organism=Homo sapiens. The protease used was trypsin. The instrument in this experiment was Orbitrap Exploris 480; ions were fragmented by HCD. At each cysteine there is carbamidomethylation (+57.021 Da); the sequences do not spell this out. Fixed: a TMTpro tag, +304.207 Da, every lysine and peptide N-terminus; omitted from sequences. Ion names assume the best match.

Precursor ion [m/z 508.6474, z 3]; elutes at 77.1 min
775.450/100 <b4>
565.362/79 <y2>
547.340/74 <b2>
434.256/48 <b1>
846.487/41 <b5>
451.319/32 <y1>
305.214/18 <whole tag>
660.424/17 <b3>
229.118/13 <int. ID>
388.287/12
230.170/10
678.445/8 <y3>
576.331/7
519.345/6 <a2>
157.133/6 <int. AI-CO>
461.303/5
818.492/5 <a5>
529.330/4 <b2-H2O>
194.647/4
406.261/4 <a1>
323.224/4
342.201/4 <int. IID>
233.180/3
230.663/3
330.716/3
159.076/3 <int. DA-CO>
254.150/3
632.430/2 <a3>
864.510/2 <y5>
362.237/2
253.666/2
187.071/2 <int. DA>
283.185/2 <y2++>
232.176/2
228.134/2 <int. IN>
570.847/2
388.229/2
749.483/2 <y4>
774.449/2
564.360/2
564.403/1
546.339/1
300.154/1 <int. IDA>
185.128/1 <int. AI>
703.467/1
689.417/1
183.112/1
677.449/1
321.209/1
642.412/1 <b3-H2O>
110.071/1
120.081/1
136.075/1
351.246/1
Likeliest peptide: Q[Deamidated]IIDAINK (99%)
PTMs: deamidation on Q1 | Intensity explained: 86% | Cleavages seen: 7 of 7 | Species: Homo sapiens | Measured neutral mass: 1522.920 Da